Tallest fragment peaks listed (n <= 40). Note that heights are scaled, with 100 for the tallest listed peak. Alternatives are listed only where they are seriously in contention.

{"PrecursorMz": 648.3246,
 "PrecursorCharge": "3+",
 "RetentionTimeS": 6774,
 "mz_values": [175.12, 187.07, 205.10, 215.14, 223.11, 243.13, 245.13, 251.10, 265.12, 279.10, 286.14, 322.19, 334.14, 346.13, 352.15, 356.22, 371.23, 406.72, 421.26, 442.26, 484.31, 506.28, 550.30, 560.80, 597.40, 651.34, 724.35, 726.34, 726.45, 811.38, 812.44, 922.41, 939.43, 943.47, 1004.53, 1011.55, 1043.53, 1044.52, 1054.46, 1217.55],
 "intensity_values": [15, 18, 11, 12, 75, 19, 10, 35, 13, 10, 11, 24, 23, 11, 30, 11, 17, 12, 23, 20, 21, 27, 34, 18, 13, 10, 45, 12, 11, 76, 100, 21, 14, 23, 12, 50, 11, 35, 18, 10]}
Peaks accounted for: 811.38 [y6], 724.35 [y5], 550.30 [y4], 322.19 [y2], 421.26 [y3], 922.41 [y7-NH3], 484.31 [b4], 1054.46 [y8], 371.23 [b3], 939.43 [y7], 597.40 [b5], 1004.53 [b8], 726.45 [b6], 356.22 [internal ELI], 1217.55 [y9]
Likeliest peptide: IKELIEYDQSC[Propionamide]EVRF
Estimated probability: 0.90
Modifications: propionamide on C11; Monoisotopic mass: 1941.9506 Da; Precursor mass error: +0.7 ppm; Intensity explained: 36%; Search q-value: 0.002; From protein: Molybdopterin-synthase adenylyltransferase (moeB, O67348); Protein's organism: Aquifex aeolicus; Measured neutral mass: 1941.952 Da

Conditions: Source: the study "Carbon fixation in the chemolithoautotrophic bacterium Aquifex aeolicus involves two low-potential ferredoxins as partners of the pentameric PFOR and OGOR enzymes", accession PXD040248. Organism: Aquifex aeolicus. Conditions of this sample: strain: VF5; material: cells; medium: SME mineral medium with H2/CO2 and thiosulfate; time: late exponential phase; extract: soluble fraction. Digested with trypsin. Spectra were recorded on Q Exactive using HCD fragmentation.